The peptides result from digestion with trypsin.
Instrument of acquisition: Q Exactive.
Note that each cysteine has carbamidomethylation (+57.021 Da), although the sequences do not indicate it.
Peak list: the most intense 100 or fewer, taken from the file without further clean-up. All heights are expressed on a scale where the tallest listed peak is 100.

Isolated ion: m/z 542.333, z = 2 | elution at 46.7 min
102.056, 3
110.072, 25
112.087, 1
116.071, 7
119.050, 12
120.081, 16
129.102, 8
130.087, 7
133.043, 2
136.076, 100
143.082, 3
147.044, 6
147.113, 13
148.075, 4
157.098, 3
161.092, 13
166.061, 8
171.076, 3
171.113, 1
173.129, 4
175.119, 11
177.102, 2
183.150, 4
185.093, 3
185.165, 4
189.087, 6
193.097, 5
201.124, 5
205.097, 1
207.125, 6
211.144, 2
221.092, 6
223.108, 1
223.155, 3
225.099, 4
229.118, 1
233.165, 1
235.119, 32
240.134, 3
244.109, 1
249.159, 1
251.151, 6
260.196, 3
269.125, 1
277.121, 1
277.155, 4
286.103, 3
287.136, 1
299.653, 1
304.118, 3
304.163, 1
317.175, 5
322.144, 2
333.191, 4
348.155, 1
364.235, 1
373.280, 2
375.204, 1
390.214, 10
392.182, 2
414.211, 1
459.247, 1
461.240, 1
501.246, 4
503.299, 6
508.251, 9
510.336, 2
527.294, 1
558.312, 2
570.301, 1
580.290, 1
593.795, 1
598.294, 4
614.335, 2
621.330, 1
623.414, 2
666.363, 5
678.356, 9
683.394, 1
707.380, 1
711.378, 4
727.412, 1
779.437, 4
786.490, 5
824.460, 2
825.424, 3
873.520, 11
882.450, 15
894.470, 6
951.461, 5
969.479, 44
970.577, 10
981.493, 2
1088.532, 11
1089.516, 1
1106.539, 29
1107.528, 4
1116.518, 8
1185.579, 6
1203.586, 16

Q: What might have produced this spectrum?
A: LPSYLHLIK (0.99)

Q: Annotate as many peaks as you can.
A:
- y1 +K, 147.113
- y2 +I, 260.196
- y3 +L, 373.280
- y4 +H, 510.336
- y5 +L, 623.414
- y6 +Y, 786.490
- y7 +S, 873.520
- y8 +P, 970.577
- b2 +LP, 211.144
- b4 +SY, 461.240
- b6 +LH, 711.378
- b7 +L, 824.460
- y1-H2O, 129.102
- y1-NH3, 130.087
- a2, 183.150
- internal-PSY, 348.155
- internal-LHL, 364.235
- internal-YLH, 414.211
- internal-SYLH, 501.246
- internal-YLHL, 527.294
- internal-PSYLH, 598.294
- imm. H, 110.072
- imm. Y, 136.076
Probably co-isolated: TSDLYLGWK [z=2] - b2 189.087, y2 333.191, y3 390.214, y4 503.299, y5 666.363, y7 894.470